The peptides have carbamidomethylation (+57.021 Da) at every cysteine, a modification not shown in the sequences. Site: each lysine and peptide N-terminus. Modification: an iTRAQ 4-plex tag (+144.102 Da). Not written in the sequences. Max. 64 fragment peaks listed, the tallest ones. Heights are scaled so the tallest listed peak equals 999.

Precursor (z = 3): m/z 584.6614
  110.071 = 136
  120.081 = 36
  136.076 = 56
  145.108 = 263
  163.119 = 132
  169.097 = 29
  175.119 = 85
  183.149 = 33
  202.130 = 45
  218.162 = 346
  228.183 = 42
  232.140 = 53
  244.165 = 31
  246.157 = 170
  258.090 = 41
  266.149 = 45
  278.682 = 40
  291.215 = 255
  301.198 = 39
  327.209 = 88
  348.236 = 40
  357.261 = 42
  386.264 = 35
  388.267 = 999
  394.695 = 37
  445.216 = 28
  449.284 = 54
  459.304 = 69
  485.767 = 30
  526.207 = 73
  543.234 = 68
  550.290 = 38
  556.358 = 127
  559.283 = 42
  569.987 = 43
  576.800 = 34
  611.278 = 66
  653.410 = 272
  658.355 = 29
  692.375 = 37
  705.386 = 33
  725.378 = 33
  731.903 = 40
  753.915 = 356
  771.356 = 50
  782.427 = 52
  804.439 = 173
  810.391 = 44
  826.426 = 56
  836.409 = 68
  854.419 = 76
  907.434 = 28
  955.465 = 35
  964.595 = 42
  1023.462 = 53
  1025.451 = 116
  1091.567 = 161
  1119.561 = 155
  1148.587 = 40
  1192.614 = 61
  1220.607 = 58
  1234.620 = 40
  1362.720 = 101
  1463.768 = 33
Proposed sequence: TPCERPITPPAPK
P(correct): 99%
Modified residues: only the fixed ones
Chemical formula: C72[13C]6H130N20[15N]2O21S
Theoretical neutral mass: 1750.9644 Da
Precursor mass error: -1.1 ppm
Matched intensity: 56%
Protein match: A-kinase anchor protein 3 (Akap3, O88987)
Taxon: Mus musculus
Observed mass: 1750.962 Da
Order not shown by the fragments: C3-R5, P6-T8
Ion assignments: y1 291.22; y2 388.27; y3 459.30; y4 556.36; y4^2 278.68; y5 653.41; y5^2 327.21; y8 964.60; y11^2 705.39; y12^2 753.92; b1 246.16; b5^2 394.70; b8^2 550.29; b5-NH3 771.36; a1 218.16; PA internal 169.10; PC internal 258.09; PPA internal 266.15; PCER internal 543.23; intact tag 145.11

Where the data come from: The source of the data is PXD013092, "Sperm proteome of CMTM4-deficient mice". This sample is of Mus musculus origin. Conditions of this sample: material: sperm; itraq mix: Cmtm4 knockout and wild type. Digestion: trypsin. Tandem mass spectra were obtained on Q Exactive.